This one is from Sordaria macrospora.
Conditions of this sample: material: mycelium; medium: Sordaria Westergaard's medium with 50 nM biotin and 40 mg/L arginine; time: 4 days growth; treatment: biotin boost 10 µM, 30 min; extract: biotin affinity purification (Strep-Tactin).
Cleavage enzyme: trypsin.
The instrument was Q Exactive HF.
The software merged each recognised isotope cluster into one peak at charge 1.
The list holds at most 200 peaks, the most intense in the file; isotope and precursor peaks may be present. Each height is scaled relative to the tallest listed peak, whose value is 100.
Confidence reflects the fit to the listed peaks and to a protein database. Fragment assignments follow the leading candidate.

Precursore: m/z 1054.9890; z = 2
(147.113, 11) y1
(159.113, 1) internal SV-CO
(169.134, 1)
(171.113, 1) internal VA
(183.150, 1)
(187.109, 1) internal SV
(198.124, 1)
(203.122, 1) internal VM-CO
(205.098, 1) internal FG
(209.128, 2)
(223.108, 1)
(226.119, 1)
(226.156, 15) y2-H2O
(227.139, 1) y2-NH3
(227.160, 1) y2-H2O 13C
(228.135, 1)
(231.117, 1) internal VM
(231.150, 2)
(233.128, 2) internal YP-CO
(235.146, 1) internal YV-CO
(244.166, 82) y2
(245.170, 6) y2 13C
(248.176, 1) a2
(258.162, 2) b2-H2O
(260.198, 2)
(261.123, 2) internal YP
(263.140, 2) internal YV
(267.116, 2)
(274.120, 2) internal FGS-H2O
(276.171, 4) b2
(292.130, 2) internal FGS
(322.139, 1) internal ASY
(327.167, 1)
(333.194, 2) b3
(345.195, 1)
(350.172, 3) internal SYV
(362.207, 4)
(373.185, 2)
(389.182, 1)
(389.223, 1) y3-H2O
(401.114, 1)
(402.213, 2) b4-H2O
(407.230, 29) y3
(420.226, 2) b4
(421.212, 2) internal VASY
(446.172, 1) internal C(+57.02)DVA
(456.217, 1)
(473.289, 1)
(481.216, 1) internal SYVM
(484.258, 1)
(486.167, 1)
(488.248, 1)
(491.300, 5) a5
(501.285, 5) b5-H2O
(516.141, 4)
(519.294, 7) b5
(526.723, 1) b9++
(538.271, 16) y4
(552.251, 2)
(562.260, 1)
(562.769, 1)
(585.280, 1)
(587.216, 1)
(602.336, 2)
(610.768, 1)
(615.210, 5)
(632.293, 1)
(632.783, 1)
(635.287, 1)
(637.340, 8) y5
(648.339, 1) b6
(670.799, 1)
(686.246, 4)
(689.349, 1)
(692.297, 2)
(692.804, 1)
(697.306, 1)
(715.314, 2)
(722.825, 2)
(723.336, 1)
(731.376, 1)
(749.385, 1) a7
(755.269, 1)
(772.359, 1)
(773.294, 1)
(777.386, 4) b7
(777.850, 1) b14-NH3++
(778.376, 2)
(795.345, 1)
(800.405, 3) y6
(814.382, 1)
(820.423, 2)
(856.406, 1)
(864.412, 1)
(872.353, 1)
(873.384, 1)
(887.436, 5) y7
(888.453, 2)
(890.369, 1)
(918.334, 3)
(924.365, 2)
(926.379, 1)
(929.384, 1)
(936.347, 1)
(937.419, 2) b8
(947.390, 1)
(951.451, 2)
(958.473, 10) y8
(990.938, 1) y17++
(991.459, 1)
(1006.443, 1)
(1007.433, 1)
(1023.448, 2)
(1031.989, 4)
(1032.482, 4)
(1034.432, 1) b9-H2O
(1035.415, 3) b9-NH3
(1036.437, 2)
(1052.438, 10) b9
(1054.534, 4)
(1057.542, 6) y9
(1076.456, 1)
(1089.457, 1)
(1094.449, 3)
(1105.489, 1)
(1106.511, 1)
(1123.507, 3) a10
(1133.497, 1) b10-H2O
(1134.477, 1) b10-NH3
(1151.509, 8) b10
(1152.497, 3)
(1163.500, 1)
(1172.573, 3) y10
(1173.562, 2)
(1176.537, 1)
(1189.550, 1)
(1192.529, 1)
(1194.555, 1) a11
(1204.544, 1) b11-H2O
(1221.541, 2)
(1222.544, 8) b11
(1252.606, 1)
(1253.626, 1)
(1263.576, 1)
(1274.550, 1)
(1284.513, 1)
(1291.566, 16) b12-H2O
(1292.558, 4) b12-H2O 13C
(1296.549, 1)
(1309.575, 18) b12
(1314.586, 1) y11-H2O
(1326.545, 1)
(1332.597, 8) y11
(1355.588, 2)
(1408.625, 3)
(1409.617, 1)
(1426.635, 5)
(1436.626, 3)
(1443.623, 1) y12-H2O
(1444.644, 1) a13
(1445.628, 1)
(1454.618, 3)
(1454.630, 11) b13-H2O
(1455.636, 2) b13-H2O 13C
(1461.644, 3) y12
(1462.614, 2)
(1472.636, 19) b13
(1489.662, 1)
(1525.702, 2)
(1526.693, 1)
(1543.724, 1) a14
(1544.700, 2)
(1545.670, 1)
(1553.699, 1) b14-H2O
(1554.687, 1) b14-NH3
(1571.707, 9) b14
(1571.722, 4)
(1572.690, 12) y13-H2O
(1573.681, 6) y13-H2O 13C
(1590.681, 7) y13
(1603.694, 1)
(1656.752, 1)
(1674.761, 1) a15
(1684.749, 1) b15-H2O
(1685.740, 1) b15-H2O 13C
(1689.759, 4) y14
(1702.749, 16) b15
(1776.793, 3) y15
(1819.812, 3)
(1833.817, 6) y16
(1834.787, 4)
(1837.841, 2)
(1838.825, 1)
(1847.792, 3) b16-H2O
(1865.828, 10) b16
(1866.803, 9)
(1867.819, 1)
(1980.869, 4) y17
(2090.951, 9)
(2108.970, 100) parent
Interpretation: KFGSVT(+27.99)EC(+57.02)DVASYVMYPK, 90%
Modified residues: formylation on T6 and carbamidomethylation on C8
Theoretical neutral mass: 2107.9595 Da
Precursor mass error: +1.9 ppm
Intensity explained: 76%
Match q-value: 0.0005
Taxon: Sordaria macrospora
Precursor neutral mass: 2107.963 Da
Residues the ladder does not order: none